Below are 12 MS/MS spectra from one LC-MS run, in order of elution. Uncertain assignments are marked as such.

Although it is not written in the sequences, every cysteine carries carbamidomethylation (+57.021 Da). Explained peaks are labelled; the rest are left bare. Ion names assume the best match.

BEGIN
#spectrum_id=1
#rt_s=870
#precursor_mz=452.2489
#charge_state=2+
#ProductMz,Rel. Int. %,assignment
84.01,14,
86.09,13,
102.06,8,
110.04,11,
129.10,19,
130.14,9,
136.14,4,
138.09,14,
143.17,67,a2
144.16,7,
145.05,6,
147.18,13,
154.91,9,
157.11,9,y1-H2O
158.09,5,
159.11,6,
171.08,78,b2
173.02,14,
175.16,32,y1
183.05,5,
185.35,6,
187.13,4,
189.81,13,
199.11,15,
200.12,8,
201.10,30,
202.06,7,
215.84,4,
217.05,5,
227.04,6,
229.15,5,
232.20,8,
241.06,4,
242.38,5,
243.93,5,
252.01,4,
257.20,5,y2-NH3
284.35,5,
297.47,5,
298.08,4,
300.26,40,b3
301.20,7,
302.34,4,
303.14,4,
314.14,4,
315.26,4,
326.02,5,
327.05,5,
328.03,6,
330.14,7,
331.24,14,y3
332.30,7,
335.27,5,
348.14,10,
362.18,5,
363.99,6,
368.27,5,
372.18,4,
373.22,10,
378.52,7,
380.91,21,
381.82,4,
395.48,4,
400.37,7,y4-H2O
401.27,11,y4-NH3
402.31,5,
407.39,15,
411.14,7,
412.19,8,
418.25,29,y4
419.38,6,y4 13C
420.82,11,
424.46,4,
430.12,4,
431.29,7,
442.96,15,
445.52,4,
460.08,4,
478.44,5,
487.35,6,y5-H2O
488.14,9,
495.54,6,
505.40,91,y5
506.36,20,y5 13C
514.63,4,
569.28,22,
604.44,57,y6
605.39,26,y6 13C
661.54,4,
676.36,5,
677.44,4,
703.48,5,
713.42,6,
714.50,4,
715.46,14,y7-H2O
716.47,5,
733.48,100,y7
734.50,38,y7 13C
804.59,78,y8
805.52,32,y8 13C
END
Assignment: VAEVSSGVR
Posterior probability: 98%
Alternative assignments: n/a
Calculated monoisotopic mass: 902.4821 Da
Precursor error: +1.2 ppm
Neutral mass: 902.483 Da
Order taken from the database: G7-V8

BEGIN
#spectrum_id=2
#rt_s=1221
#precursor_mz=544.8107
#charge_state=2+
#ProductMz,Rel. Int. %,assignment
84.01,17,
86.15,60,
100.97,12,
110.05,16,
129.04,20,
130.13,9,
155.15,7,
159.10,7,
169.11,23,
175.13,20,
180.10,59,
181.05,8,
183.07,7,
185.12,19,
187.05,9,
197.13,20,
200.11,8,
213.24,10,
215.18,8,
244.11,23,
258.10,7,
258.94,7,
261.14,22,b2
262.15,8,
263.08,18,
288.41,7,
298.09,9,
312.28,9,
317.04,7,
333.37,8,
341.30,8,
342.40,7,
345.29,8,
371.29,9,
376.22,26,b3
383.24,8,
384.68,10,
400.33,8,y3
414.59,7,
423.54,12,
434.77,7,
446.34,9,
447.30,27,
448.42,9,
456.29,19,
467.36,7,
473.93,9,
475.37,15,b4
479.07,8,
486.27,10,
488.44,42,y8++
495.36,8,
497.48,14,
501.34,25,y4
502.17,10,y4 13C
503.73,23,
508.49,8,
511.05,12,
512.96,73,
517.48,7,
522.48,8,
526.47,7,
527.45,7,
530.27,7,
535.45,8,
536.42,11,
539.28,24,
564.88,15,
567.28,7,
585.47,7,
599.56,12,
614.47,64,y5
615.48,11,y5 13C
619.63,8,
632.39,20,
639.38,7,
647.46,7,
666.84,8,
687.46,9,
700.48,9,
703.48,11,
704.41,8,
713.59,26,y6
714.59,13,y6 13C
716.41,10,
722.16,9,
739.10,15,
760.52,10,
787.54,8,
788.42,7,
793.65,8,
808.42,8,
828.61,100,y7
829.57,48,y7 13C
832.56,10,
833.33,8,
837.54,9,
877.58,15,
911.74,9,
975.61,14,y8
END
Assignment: LM(+15.99)DVLTRPK
Posterior probability: 95%
Alternative assignments: n/a
Calculated monoisotopic mass: 1087.6060 Da
Precursor error: +0.8 ppm
Neutral mass: 1087.607 Da
Order taken from the database: R7-K9

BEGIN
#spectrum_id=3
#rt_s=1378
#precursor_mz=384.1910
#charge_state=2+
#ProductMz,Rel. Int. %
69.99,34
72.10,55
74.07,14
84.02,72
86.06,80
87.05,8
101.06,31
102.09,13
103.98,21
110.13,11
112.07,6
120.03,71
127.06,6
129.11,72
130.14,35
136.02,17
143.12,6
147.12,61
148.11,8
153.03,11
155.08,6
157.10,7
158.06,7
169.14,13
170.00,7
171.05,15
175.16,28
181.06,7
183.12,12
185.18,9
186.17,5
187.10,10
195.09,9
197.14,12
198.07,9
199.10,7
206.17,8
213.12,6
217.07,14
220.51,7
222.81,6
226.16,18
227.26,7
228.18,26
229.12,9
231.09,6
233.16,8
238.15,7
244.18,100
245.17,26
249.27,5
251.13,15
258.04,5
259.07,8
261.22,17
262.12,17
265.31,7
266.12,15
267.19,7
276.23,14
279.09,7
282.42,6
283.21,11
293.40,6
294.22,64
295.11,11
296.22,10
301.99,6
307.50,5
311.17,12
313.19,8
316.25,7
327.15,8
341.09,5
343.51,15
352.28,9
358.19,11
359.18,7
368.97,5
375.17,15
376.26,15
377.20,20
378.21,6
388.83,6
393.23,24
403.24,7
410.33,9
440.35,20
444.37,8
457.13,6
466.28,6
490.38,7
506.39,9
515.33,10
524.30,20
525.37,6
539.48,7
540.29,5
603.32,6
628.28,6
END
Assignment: unknown
Neutral mass: 766.367 Da

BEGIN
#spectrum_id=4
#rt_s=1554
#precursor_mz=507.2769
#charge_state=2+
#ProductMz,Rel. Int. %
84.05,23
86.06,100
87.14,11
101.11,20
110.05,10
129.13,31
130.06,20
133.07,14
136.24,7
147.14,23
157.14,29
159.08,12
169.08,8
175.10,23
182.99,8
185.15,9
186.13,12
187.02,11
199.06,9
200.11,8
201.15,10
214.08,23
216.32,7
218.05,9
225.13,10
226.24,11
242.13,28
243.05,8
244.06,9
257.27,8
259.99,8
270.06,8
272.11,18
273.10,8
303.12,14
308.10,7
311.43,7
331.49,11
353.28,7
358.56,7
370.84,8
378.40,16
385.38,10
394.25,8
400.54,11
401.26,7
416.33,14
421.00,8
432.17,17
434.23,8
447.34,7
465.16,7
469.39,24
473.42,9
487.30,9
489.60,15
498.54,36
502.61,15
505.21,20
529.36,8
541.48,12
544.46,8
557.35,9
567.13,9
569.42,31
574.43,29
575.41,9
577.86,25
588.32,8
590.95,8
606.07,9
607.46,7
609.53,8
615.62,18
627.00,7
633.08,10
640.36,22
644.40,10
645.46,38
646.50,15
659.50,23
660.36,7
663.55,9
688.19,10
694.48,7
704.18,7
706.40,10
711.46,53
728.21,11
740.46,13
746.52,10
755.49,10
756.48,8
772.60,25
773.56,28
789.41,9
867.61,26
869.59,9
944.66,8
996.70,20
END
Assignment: unassigned
Neutral mass: 1012.539 Da

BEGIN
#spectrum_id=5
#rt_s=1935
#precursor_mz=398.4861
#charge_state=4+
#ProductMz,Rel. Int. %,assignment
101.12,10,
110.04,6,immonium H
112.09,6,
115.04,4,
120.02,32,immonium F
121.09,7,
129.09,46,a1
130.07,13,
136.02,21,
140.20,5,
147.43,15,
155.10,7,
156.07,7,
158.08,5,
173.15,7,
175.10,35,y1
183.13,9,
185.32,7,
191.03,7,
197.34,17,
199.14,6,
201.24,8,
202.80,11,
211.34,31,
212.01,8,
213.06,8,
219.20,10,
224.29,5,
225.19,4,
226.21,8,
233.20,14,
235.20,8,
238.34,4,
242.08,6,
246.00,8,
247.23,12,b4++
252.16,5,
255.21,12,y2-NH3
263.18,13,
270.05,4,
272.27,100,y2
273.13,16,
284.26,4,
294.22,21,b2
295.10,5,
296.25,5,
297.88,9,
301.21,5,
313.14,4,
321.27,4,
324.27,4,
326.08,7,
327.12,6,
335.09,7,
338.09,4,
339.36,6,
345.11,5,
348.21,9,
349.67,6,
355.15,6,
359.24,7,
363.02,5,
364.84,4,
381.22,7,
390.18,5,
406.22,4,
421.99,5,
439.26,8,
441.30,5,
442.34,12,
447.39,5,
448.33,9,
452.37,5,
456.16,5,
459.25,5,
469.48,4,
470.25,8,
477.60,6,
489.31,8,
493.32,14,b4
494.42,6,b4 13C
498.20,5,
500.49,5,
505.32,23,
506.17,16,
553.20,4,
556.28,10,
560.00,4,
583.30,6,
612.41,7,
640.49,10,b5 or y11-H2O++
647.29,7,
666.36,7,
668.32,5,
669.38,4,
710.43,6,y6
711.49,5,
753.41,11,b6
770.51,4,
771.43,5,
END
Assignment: RHQAFLKPLIDPR
Posterior probability: 85%
Alternative assignments: n/a
Calculated monoisotopic mass: 1589.9154 Da
Precursor error: -0.1 ppm
Neutral mass: 1589.915 Da
Order taken from the database: R1-H2, Q3-A4, F5-L6, P8-D11

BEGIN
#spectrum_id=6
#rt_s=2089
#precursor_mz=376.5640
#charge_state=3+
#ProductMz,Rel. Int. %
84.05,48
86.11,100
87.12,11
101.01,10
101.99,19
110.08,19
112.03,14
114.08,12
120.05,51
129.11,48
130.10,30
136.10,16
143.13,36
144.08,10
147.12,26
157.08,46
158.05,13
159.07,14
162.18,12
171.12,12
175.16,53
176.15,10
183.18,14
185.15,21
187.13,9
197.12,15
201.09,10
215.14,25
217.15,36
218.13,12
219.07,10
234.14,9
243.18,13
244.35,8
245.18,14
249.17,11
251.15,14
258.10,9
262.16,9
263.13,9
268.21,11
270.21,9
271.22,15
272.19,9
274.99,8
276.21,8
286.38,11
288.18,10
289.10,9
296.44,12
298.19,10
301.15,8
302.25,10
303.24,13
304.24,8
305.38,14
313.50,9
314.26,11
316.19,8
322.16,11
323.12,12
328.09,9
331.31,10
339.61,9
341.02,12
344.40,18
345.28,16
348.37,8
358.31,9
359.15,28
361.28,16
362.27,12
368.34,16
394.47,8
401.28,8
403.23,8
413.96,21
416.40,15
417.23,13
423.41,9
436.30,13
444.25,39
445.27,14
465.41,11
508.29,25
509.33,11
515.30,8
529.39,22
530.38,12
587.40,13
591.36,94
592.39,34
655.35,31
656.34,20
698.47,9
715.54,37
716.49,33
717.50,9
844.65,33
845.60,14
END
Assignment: not identified
Neutral mass: 1126.670 Da

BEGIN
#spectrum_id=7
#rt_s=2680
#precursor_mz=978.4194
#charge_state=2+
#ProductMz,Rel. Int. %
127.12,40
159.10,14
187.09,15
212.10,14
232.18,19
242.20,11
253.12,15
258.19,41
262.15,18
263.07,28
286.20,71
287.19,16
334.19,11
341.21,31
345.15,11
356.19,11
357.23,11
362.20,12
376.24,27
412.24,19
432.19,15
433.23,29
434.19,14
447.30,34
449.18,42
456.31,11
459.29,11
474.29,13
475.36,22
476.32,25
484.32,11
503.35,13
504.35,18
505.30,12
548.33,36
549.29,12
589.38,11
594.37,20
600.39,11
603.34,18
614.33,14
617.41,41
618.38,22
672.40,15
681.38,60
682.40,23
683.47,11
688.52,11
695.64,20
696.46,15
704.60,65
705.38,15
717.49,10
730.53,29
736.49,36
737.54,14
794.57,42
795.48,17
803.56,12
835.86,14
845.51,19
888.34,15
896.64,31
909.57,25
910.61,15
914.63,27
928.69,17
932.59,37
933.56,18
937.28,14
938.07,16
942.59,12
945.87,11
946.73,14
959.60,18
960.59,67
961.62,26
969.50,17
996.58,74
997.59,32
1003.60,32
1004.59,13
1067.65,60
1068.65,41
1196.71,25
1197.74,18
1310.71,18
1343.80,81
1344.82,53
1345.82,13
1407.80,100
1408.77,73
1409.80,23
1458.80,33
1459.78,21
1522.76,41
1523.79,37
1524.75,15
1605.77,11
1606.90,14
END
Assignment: unidentified
Neutral mass: 1954.824 Da

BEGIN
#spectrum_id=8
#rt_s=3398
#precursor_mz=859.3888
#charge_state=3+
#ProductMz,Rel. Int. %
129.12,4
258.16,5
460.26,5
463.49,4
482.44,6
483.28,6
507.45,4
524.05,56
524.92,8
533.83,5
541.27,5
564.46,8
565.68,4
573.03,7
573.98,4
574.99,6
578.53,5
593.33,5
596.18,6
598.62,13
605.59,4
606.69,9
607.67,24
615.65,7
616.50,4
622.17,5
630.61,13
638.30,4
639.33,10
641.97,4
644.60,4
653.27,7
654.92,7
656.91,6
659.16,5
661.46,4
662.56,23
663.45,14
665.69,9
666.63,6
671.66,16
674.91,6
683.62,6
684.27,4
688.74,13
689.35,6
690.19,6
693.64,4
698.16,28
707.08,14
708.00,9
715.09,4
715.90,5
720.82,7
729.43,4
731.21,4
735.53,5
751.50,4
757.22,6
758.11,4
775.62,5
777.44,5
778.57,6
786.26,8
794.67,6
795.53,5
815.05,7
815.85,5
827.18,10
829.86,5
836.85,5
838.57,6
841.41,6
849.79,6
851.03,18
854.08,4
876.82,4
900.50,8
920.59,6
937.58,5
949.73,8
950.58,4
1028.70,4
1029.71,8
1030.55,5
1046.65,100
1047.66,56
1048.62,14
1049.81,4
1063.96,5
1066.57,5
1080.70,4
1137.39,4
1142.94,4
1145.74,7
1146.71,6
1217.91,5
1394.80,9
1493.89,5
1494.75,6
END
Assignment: unknown
Neutral mass: 2575.145 Da

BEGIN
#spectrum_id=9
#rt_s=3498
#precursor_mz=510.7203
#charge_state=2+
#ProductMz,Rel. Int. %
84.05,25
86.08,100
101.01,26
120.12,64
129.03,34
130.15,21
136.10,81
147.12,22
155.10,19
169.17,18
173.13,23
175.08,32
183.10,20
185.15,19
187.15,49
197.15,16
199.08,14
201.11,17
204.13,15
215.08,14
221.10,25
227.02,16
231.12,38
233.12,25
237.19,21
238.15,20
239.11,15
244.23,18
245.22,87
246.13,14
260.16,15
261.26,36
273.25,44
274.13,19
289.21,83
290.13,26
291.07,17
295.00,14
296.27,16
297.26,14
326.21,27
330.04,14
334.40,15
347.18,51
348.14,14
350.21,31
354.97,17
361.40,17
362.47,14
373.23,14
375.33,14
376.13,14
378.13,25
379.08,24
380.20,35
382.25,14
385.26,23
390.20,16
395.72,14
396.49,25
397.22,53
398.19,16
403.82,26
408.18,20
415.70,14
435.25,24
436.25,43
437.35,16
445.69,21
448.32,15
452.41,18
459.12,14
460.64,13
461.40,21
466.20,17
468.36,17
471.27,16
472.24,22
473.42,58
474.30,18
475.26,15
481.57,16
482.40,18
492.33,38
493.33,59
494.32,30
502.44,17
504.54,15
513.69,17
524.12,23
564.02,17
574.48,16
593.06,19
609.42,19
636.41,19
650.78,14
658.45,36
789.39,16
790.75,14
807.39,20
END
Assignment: unassigned
Neutral mass: 1019.426 Da

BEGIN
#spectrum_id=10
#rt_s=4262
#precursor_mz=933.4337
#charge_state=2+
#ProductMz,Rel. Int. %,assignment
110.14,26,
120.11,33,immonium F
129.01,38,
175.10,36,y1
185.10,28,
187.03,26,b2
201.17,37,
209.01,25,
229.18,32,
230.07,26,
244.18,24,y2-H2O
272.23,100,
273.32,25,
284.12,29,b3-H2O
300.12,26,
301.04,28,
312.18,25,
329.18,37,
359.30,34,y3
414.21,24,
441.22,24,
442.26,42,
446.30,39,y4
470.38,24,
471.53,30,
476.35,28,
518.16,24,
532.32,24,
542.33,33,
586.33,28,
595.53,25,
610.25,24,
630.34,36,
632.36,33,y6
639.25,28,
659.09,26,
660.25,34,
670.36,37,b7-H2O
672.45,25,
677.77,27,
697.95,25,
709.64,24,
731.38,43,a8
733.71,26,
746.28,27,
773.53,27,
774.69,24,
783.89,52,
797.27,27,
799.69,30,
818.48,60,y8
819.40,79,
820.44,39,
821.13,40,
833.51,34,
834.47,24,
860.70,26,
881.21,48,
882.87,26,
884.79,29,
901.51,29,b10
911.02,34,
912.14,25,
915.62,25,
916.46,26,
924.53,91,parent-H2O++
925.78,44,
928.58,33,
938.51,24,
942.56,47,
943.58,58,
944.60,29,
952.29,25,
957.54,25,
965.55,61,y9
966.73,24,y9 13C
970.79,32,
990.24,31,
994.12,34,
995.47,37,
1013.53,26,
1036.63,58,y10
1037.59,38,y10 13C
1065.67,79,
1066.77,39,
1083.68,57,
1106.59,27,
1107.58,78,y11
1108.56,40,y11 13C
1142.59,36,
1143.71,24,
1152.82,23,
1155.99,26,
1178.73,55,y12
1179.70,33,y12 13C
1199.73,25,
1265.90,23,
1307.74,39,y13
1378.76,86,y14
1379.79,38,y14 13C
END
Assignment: GEDSVAEAAAFADSVSPSR
Posterior probability: 98%
Alternative assignments: n/a
Calculated monoisotopic mass: 1864.8439 Da
Precursor error: +4.8 ppm
Neutral mass: 1864.853 Da
Order taken from the database: G1-E2, D3-V5, A12-D13, S14-V15, P17-S18

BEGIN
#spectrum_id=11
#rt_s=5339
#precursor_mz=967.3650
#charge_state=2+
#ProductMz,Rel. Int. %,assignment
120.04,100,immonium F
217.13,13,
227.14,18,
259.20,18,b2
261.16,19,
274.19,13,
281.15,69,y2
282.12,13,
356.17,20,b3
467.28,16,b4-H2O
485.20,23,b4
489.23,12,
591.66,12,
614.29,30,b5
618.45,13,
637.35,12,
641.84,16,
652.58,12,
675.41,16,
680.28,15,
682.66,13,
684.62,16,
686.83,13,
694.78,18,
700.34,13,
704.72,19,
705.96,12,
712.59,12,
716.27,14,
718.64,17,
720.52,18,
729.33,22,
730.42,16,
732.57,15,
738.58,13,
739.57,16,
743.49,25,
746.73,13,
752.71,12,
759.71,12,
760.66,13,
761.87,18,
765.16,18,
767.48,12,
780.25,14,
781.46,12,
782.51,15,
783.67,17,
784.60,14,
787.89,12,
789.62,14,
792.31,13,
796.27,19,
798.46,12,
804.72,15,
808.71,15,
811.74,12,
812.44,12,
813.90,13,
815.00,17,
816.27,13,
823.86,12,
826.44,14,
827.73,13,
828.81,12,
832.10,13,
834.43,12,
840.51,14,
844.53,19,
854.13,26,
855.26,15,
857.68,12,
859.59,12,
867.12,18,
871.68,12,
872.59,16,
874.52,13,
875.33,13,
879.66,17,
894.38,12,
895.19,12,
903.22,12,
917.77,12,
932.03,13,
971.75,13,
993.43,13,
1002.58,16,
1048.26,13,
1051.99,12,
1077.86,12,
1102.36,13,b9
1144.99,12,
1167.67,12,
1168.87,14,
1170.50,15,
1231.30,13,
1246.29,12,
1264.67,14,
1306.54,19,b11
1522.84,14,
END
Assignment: EEPEEEEDDM(+15.99)GFSLFD
Posterior probability: 75%
Alternative assignments: n/a
Neutral mass: 1932.715 Da

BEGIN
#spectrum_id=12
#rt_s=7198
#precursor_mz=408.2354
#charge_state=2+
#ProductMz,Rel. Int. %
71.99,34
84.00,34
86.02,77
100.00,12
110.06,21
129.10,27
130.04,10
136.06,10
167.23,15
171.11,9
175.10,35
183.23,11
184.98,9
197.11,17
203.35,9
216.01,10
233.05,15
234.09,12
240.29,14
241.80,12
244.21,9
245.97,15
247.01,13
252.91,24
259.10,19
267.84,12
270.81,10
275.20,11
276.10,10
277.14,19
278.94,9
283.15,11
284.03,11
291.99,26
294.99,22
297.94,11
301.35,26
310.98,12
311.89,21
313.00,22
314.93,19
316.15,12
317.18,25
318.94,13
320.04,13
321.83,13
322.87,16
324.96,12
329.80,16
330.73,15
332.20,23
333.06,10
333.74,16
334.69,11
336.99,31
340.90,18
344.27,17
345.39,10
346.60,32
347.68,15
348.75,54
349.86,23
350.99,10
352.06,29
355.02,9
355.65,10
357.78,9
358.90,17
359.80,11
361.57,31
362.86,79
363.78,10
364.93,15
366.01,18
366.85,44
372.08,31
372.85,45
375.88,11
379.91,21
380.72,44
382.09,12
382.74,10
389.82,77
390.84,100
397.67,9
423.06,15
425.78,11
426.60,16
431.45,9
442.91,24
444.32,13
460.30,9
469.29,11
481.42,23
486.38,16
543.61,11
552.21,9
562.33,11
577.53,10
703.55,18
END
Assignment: none found
Neutral mass: 814.456 Da

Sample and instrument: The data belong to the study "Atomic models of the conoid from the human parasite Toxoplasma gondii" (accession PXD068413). The sample derives from Toxoplasma gondii. The peptides come from proteins digested with trypsin. MS used: Orbitrap Eclipse. The fragment scans are low resolution (about ±0.5 m/z).